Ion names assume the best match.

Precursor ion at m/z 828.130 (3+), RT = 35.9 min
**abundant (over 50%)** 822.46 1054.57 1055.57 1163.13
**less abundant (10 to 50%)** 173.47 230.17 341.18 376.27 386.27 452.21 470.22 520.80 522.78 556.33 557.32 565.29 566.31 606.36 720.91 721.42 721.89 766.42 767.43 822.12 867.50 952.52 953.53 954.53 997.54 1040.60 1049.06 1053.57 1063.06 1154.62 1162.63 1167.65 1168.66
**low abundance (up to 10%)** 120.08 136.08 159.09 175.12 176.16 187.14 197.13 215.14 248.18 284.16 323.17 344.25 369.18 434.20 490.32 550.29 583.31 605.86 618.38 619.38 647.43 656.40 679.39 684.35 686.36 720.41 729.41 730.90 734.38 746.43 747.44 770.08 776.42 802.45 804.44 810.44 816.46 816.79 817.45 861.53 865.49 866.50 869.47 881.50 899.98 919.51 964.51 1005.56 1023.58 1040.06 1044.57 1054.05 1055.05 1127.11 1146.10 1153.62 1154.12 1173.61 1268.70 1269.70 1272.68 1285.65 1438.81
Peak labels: none made
Call: unassigned
Observed mass: 2481.368 Da

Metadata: The material is from Thermochaetoides thermophila. Sample details: strain: CGMCC 3.17990; material: mycelium; medium: CCM medium; time: 3 days growth; temperature: 30, 50 and 55 °C mixed in one TMT set; fraction: 14. Proteolytic enzyme: trypsin. Run on Q Exactive Plus, fragmented with HCD.